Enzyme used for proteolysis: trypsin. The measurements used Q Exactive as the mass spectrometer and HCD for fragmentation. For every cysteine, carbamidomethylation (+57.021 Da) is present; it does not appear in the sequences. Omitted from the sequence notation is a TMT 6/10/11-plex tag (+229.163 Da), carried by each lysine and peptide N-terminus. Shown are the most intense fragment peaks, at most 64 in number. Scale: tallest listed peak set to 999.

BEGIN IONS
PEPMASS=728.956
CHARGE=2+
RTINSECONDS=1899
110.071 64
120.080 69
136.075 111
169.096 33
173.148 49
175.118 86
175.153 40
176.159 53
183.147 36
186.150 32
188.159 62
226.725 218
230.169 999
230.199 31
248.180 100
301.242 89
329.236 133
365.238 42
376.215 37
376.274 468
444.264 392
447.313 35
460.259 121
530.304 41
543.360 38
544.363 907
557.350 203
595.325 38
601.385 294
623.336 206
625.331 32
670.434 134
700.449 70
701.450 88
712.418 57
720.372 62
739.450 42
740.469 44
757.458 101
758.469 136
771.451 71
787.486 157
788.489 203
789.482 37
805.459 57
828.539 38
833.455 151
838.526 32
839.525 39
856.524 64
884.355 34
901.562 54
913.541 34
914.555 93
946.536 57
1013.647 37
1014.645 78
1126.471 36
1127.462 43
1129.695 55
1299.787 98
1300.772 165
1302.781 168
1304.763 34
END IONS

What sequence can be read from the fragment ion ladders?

Precursor m/z 728.956 at 2+ works out to 1455.897 Da neutral mass.

Here is the y series, read from the C-terminus and starting from water plus a proton (19.018):
y1 376.274: +357.256 = K(+229.16)
y2 447.313: +71.039 = A
y3 544.363: +97.050 = P
y4 601.385: +57.022 = G
y5 700.449: +99.064 = V
y6 787.486: +87.037 = S
y8 1013.647: +226.161 = a mass that would fit L/I + L/I
Delta mass, final y ion to intact peptide (MH+): 443.26 = a gap, perhaps D + V, after taking off the terminal +229.16

We read the b series from the N-terminus, starting from a proton (1.007):
b1 329.236: +328.229 = V with the terminal +229.16
b2 444.264: +115.028 = D
b3 557.350: +113.086 = L/I
b4 670.434: +113.084 = L/I
b5 757.458: +87.024 = S
b6 856.524: +99.066 = V
b7 913.541: +57.017 = G
From the final b ion to the full peptide (MH+, water subtracted): 525.35 = a stretch that the mass alone does not identify

The matched sequence, VDLISVGPAK, has a theoretical mass of 1455.907 Da. The ladders do not distinguish L from I.

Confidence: 99%
Identified fragments:
230.169 whole tag
544.363 y3
376.274 y1
444.264 b2
601.385 y4
557.350 b3
787.486 y6
670.434 b4
329.236 b1
757.458 b5
301.242 a1
700.449 y5
856.524 b6
739.450 b5-H2O
828.539 a6
1013.647 y8
447.313 y2
913.541 b7
169.096 internal PA
838.526 b6-H2O